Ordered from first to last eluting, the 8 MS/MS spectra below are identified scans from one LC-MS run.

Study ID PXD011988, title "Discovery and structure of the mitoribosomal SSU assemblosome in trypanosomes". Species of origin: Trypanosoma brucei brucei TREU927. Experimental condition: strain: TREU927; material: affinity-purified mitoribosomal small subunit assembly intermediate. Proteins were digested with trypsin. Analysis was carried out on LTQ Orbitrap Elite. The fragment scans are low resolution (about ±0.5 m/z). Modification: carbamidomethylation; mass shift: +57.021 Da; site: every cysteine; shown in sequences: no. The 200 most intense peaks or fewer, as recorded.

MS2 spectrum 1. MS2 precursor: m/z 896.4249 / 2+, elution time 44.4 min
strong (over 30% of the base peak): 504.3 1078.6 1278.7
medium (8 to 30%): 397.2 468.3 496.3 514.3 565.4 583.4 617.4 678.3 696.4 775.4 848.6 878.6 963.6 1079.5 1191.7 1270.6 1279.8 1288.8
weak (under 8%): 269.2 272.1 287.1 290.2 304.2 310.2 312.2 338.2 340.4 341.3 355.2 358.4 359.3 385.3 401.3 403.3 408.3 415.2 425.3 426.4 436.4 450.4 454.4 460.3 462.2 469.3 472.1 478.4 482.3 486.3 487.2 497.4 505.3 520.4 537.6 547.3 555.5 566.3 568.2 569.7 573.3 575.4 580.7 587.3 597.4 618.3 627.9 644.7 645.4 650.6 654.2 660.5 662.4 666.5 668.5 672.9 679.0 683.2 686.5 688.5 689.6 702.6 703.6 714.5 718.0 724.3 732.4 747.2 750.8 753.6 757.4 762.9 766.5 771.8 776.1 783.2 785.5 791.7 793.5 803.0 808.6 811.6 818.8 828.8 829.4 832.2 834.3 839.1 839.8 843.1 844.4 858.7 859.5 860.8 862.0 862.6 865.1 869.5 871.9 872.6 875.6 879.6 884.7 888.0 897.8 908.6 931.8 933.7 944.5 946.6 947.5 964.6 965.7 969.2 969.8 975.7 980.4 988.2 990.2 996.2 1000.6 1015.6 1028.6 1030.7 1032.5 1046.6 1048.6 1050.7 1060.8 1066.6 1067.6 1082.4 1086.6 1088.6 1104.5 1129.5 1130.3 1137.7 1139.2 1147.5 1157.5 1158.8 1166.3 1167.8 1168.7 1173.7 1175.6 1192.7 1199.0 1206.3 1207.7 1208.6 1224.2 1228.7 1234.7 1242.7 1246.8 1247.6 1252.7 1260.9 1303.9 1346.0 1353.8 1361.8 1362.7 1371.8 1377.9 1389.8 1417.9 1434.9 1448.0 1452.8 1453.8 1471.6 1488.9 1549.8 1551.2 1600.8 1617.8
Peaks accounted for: 304.2 (y2), 403.3 (y3), 504.3 (y4), 617.4 (y5), 688.5 (y6), 848.6 (y7), 963.6 (y8), 1078.6 (y9), 1191.7 (y10), 1278.7 (y11), 1377.9 (y12), 1549.8 (y14), 775.4 (y14^2+), 514.3 (b5), 714.5 (b7), 829.4 (b8), 944.5 (b9), 1288.8 (b12), 1389.8 (b13), 1488.9 (b14), 397.2 (b4-H2O), 496.3 (b5-H2O), 583.4 (b6-H2O), 696.4 (b7-H2O), 1086.6 (b10-H2O), 1157.5 (b11-H2O), 1270.6 (b12-H2O), 1371.8 (b13-H2O), 573.3 (a6), 505.3 (y4 iso1), 618.3 (y5 iso1), 689.6 (y6 iso1), 964.6 (y8 iso1), 1079.5 (y9 iso1), 1192.7 (y10 iso1), 1279.8 (y11 iso1)
Best match: ELN(deam)GVSIDDCAITVER (prob. 95%)
Formula: C73H122N20O30S; Error: -0.2 ppm; Matched intensity: 63%; Species: Trypanosoma brucei

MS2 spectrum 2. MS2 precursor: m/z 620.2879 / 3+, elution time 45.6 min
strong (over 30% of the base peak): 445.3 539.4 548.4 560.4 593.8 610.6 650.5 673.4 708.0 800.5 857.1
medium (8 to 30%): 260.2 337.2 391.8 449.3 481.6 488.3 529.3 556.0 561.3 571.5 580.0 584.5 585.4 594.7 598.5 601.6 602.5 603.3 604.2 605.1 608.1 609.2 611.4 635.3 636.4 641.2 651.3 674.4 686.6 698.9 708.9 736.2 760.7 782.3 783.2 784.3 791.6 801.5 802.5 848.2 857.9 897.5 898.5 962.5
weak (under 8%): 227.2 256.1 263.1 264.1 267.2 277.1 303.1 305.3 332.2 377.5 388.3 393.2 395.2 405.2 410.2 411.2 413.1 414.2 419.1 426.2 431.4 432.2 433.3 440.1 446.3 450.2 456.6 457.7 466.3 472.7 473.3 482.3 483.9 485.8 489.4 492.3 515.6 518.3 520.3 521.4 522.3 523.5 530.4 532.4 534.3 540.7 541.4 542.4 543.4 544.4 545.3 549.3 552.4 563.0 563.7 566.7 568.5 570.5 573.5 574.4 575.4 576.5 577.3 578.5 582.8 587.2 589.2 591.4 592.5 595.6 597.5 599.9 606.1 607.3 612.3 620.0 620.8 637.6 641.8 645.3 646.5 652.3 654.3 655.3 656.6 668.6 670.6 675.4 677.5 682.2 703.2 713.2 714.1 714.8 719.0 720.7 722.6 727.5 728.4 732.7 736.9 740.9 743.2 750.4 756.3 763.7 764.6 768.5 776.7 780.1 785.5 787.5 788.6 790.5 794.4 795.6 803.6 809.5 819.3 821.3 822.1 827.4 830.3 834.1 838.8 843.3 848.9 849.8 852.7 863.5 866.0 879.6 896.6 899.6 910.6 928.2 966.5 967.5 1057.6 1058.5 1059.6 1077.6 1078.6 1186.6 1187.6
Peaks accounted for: 388.3 (y3), 445.3 (y4), 560.4 (y5), 673.4 (y6), 337.2 (y6^2+), 802.5 (y7), 962.5 (y8), 481.6 (y8^2+), 1077.6 (y9), 539.4 (y9^2+), 686.6 (y11^2+), 488.3 (b4), 635.3 (b5), 391.8 (b6^2+), 897.5 (b7), 449.3 (b7^2+), 1057.6 (b8), 529.3 (b8^2+), 1186.6 (b9), 593.8 (b9^2+), 650.5 (b10^2+), 708.0 (b11^2+), 736.2 (b12^2+), 800.5 (b13^2+), 857.1 (b14^2+), 698.9 (b11-H2O^2+), 791.6 (b13-H2O^2+), 260.2 (y2 or a2), 446.3 (y4 iso1), 489.4 (b4 iso1), 561.3 (y5 iso1), 674.4 (y6 iso1), 803.6 (y7 iso1), 1058.5 (b8 iso1), 1187.6 (b9 iso1)
Best match: RMAEFFDCELN(deam)GQLK (prob. 98%)
Formula: C80H123N21O26S2; Error: +1.6 ppm; Matched intensity: 45%; Species: Trypanosoma brucei

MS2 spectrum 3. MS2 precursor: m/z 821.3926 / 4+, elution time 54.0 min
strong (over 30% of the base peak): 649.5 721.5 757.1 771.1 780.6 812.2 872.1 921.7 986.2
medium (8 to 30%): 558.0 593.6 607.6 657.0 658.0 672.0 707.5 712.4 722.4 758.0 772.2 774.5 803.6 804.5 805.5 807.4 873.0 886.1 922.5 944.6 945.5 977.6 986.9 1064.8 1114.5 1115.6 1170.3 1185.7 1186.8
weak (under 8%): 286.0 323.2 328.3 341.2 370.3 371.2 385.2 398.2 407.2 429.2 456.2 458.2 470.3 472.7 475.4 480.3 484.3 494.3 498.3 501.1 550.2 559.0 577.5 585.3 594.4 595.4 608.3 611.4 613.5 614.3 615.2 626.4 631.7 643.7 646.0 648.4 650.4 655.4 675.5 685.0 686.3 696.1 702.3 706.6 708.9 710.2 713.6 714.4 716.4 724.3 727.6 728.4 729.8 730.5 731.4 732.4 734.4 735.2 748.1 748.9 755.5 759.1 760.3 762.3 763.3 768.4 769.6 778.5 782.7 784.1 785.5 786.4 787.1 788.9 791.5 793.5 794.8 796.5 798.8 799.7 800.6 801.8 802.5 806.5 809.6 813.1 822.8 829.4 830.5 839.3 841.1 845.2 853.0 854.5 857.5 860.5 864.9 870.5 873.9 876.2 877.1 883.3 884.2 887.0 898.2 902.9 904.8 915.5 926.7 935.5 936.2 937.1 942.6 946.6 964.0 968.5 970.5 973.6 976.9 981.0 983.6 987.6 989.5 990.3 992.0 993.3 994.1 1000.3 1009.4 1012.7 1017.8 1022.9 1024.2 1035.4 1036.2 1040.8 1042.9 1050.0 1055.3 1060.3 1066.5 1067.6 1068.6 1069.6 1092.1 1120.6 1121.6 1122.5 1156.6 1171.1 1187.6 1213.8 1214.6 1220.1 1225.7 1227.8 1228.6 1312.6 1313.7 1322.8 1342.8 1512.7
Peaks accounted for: 870.5 (y7), 1114.5 (y9), 558.0 (y9^2+), 1185.7 (y10), 593.6 (y10^2+), 707.5 (y12^2+), 757.1 (y13^2+), 872.1 (y15^2+), 921.7 (y16^2+), 986.2 (y17^2+), 1170.3 (y21^2+), 780.6 (y21^3+), 470.3 (b4), 829.4 (b7), 944.6 (b8), 1156.6 (b10), 607.6 (b11^2+), 1312.6 (b12), 657.0 (b12^2+), 721.5 (b13^2+), 771.1 (b14^2+), 886.1 (b16^2+), 712.4 (b6-H2O or b13-H2O^2+), 945.5 (b8 iso1), 1115.6 (y9 iso1), 1186.8 (y10 iso1)
Best match: FAHNPYVDPDGVEVTEVDIAPFN(deam)THEQIK (prob. 85%); or FAHNPYVDPDGVEVTEVDIAPFNTHEQ(deam)IK (prob. 10%)
Too few site-determining ions to place the modification firmly.
Formula: C148H216N36O49; Error: -3.2 ppm; Matched intensity: 45%; Species: Trypanosoma brucei

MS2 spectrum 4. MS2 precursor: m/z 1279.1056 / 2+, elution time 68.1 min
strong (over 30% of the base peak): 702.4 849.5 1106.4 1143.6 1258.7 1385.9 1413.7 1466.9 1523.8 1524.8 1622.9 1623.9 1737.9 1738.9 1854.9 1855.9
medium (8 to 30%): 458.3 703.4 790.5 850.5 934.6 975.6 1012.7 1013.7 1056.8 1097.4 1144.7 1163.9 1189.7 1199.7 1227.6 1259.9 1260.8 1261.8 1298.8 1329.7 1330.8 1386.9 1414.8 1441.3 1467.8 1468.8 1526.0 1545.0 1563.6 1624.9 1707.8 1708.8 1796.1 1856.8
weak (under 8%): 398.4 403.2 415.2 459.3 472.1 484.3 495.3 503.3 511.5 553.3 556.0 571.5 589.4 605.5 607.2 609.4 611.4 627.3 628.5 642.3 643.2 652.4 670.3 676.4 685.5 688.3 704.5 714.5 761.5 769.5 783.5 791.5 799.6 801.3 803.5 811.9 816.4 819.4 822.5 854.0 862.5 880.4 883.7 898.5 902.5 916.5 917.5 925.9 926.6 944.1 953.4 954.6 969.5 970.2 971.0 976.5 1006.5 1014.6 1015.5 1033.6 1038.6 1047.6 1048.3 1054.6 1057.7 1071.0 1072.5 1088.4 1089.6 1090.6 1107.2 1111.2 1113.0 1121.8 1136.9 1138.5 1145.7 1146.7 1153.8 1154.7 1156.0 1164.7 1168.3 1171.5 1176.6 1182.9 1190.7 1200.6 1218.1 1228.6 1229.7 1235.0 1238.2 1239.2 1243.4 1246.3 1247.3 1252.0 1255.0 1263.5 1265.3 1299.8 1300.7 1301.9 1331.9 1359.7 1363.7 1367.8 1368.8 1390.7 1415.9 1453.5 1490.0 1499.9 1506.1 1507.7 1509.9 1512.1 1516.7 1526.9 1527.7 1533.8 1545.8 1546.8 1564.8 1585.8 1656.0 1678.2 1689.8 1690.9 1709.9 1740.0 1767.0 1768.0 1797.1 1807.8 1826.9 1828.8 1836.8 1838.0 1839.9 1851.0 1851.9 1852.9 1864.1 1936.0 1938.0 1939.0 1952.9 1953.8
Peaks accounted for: 458.3 (y4), 605.5 (y5), 702.4 (y6), 849.5 (y7), 1012.7 (y8), 1143.6 (y9), 1258.7 (y10), 1329.7 (y11), 1466.9 (y12), 1523.8 (y13), 1622.9 (y14), 1737.9 (y15), 1851.0 (y16), 1938.0 (y17), 1056.8 (y19^2+), 1106.4 (y20^2+), 1163.9 (y21^2+), 819.4 (b8), 934.6 (b9), 1033.6 (b10), 1227.6 (b12), 1298.8 (b13), 1413.7 (b14), 1707.8 (b16), 1854.9 (b17), 685.5 (y6-NH3), 688.3 (b7-H2O), 916.5 (b9-H2O), 1689.8 (b16-H2O), 1836.8 (b17-H2O), 1199.7 (a12), 459.3 (y4 iso1), 703.4 (y6 iso1), 850.5 (y7 iso1), 917.5 (b9-H2O iso1), 1013.7 (y8 iso1), 1144.7 (y9 iso1), 1228.6 (b12 iso1), 1259.9 (y10 iso1), 1299.8 (b13 iso1), 1414.8 (b14 iso1), 1467.8 (y12 iso1), 1524.8 (y13 iso1), 1623.9 (y14 iso1), 1708.8 (b16 iso1), 1738.9 (y15 iso1), 1838.0 (b17-H2O iso1), 1851.9 (y16 iso1), 1855.9 (b17 iso1), 1939.0 (y17 iso1)
Best match: VMDVSSSLDVGHADMYFPFPSVR with an M+1 precursor (prob. 99%)
Formula: C114H170N28O35S2; Matched intensity: 61%; Species: Trypanosoma brucei

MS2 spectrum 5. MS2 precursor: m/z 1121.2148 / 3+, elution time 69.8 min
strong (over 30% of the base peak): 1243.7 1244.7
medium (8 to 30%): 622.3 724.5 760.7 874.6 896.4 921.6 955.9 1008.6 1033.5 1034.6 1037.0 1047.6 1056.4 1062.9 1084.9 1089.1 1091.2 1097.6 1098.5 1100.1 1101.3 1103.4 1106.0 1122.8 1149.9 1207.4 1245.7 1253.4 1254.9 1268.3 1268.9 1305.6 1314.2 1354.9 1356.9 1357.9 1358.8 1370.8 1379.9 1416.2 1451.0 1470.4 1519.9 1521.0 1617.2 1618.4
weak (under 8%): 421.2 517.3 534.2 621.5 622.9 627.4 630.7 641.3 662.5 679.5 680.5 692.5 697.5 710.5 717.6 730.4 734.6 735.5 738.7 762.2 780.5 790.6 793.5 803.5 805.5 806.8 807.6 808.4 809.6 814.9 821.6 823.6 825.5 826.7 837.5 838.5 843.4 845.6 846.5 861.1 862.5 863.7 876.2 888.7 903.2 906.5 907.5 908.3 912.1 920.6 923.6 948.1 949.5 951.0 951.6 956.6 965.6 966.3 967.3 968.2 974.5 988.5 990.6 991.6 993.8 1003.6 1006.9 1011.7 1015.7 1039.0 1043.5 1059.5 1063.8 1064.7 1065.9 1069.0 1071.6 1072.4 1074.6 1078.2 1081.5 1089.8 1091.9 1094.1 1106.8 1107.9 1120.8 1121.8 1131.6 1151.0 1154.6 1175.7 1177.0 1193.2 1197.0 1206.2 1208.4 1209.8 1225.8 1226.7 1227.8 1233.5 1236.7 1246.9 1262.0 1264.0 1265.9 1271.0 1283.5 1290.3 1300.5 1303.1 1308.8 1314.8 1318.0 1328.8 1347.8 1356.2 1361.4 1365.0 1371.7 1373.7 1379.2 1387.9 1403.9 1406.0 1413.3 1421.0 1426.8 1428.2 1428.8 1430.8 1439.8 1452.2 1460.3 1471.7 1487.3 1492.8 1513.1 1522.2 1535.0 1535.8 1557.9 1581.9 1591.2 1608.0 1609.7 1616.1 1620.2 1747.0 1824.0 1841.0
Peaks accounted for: 697.5 (y6), 825.5 (y7), 896.4 (y8), 1033.5 (y9), 1243.7 (y11), 1356.9 (y12), 1519.9 (y13), 760.7 (y13^2+), 1747.0 (y16), 955.9 (y17^2+), 1470.4 (y26^2+), 621.5 (b5), 734.6 (b6), 821.6 (b7), 1062.9 (b9), 1451.0 (b12), 1841.0 (b16), 1268.3 (b22^2+), 1149.9 (y20^2+ or b10), 735.5 (b6 iso1), 826.7 (y7 iso1), 1034.6 (y9 iso1), 1063.8 (b9 iso1), 1244.7 (y11 iso1), 1357.9 (y12 iso1), 1452.2 (b12 iso1)
Best match: KYESILSQLSWDYGAVYIPLHAQCTDSSK with an M+2 precursor (prob. 95%)
Formula: C151H227N37O48S; Matched intensity: 28%; Species: Trypanosoma brucei

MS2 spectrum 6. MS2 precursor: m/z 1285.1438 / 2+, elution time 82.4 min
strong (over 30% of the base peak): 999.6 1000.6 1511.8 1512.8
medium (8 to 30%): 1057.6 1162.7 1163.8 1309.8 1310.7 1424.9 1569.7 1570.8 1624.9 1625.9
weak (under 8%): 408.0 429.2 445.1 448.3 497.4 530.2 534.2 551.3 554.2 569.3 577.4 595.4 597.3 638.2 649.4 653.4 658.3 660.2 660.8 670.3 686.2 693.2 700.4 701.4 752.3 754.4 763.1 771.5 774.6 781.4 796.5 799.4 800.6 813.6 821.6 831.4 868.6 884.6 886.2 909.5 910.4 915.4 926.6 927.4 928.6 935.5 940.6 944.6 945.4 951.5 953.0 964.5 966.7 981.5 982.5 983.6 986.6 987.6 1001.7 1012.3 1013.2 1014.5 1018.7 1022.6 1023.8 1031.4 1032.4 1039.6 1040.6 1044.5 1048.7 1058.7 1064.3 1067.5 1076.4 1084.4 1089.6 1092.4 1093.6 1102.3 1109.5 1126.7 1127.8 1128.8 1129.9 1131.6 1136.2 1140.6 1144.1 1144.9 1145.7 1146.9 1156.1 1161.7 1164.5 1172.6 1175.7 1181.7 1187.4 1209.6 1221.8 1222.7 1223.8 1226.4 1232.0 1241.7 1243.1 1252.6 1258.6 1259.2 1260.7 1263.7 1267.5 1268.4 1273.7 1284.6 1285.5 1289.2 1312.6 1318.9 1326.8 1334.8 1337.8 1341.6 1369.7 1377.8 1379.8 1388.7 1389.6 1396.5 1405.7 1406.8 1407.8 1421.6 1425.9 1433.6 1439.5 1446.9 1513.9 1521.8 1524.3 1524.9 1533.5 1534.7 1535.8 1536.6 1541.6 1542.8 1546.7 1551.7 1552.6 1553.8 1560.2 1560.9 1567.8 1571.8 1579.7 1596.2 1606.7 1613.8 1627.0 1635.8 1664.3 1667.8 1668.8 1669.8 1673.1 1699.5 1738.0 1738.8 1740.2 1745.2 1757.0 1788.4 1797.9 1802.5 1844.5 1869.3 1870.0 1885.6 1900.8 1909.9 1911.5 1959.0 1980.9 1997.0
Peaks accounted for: 448.3 (y4), 774.6 (y7), 999.6 (y9), 1162.7 (y10), 1309.8 (y11), 1424.9 (y12), 1511.8 (y13), 1624.9 (y14), 1738.0 (y15), 1997.0 (y17), 700.4 (b6), 831.4 (b7), 1057.6 (b9), 1569.7 (b13), 982.5 (y9-NH3), 1145.7 (y10-NH3), 927.4 (b8-NH3), 1039.6 (b9-H2O), 1040.6 (b9-NH3), 1126.7 (b10-H2O), 1127.8 (b10-NH3), 1388.7 (b12-H2O), 1551.7 (b13-H2O), 701.4 (b6 iso1), 928.6 (b8-NH3 iso1), 983.6 (y9-NH3 iso1), 1000.6 (y9 iso1), 1058.7 (b9 iso1), 1128.8 (b10-NH3 iso1), 1146.9 (y10-NH3 iso1), 1163.8 (y10 iso1), 1310.7 (y11 iso1), 1425.9 (y12 iso1), 1512.8 (y13 iso1), 1552.6 (b13-H2O iso1), 1570.8 (b13 iso1), 1625.9 (y14 iso1), 1738.8 (y15 iso1)
Best match: SNEIQQMLLSDFYPQNLVVSSR with an M+1 precursor (prob. 99%)
Formula: C112H178N30O37S; Matched intensity: 61%; Species: Trypanosoma brucei

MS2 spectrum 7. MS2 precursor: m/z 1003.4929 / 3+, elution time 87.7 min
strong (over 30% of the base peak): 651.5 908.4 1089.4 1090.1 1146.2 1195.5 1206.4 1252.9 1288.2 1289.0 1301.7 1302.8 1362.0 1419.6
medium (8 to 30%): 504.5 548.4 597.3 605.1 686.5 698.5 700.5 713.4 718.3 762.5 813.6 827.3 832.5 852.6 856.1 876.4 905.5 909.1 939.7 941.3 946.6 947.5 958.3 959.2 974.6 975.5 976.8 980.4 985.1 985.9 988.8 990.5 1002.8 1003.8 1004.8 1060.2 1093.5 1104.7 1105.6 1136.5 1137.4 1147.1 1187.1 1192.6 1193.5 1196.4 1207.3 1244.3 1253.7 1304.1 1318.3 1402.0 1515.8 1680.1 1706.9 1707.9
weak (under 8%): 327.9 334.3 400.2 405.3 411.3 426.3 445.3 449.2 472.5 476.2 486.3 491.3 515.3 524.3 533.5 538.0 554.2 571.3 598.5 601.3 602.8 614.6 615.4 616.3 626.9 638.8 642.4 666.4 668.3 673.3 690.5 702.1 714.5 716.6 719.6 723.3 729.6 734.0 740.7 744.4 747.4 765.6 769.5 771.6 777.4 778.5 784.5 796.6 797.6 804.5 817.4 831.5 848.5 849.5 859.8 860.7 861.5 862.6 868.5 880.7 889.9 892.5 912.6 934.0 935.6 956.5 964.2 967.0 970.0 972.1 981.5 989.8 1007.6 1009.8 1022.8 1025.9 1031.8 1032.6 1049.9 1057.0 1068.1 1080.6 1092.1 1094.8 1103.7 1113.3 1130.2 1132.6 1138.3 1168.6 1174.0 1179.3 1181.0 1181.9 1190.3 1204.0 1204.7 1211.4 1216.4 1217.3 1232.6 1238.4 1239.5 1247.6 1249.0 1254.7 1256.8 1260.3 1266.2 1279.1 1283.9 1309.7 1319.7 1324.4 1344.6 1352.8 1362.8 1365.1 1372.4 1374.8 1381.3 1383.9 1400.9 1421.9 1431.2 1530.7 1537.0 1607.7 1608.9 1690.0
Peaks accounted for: 411.3 (y3), 597.3 (y4), 698.5 (y5), 827.3 (y6), 974.6 (y7), 1103.7 (y8), 1204.7 (y9), 1301.7 (y10), 651.5 (y10^2+), 1515.8 (y12), 958.3 (y15^2+), 1089.4 (y17^2+), 1195.5 (y19^2+), 1252.9 (y20^2+), 1288.2 (y21^2+), 1362.0 (y22^2+), 1419.6 (y23^2+), 946.6 (y23^3+), 718.3 (b7), 1093.5 (b10), 1192.6 (b11), 1607.7 (b14), 1706.9 (b15), 1206.4 (b21^2+), 908.4 (y14^2+ or y22^3+), 1302.8 (y10 iso1), 1707.9 (b15 iso1)
Best match: GIDFADVIYVVHYDVPTEFETWVHR with an M+1 precursor (prob. 99%)
Formula: C142H199N33O40; Matched intensity: 37%; Species: Trypanosoma brucei

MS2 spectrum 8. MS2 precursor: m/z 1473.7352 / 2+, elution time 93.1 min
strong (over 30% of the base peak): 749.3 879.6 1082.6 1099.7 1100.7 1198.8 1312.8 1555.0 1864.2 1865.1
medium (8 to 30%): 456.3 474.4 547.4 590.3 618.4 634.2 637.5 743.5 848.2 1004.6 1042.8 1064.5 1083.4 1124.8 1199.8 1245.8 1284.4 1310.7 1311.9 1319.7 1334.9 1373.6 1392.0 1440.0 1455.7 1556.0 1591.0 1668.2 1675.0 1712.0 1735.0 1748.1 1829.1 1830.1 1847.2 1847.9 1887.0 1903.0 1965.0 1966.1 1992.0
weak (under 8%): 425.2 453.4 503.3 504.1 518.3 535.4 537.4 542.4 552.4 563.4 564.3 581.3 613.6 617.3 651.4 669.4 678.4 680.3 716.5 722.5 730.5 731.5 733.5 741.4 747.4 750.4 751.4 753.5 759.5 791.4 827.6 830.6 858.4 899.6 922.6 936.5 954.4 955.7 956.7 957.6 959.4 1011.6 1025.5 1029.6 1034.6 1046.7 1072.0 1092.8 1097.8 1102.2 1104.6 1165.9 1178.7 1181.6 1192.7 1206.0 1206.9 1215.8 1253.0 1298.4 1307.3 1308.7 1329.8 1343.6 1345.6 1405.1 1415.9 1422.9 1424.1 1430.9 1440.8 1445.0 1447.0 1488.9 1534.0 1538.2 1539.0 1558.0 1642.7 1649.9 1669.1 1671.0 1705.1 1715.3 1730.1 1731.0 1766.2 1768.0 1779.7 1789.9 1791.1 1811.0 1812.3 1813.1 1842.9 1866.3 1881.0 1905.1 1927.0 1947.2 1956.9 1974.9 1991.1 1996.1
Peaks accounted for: 879.6 (y7), 1042.8 (y8), 1099.7 (y9), 1198.8 (y10), 1311.9 (y11), 1440.0 (y12), 1555.0 (y13), 1668.2 (y14), 1864.2 (y16), 1415.9 (y26^2+), 1082.6 (b11), 1748.1 (b17), 1422.9 (y12-NH3), 1947.2 (y17-H2O), 1124.8 (y20-H2O^2+), 1064.5 (b11-H2O), 1488.9 (b15-H2O), 1730.1 (b17-H2O), 1829.1 (b18-H2O), 1830.1 (b18-NH3), 1887.0 (b19-NH3), 1847.2 (b18 or y16-NH3), 1083.4 (b11 iso1), 1100.7 (y9 iso1), 1199.8 (y10 iso1), 1440.8 (y12 iso1), 1556.0 (y13 iso1), 1669.1 (y14 iso1), 1865.1 (y16 iso1)
Best match: DYSVASGSVDTPVLDQLVGYYVNIQSR with an M+1 precursor (prob. 98%)
Formula: C130H201N33O45; Matched intensity: 47%; Species: Trypanosoma brucei